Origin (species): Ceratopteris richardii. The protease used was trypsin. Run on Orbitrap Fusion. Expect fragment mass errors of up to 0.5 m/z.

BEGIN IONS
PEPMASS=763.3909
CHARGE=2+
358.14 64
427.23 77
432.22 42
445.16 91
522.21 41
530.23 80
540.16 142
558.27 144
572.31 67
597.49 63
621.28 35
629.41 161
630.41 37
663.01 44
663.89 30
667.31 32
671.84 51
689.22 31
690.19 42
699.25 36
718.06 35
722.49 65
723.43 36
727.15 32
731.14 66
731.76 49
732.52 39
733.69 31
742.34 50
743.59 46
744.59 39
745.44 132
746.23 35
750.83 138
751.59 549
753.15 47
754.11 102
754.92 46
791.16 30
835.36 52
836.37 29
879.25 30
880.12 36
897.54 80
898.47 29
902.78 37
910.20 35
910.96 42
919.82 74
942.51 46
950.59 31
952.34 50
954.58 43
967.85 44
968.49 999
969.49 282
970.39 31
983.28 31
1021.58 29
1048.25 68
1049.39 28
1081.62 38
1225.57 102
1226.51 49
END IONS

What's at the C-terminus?
Lysine (K)

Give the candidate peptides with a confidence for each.
- SIDEIPELGPSSPGK (99%)

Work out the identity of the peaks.
* 572.31 = y6
* 629.41 = y7 +G
* 742.34 = y8 +L
* 968.49 = y10 +PE
* 1081.62 = y11 +I
* 445.16 = b4
* 558.27 = b5 +I
* 897.54 = b8 +PEL
* 954.58 = b9 +G
* 1225.57 = b12 +PSS
* 540.16 = b5-H2O
* 530.23 = a5
* 754.11 = precursor-H2O^2
* 630.41 = y7 isotope
* 898.47 = b8 isotope
* 969.49 = y10 isotope
* 1226.51 = b12 isotope

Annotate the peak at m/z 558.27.
The ion b5 gives the peak at m/z 558.27; it corresponds to the first 5 residues (SIDEI), charge 1+.

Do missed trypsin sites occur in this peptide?
Missed cleavages: none.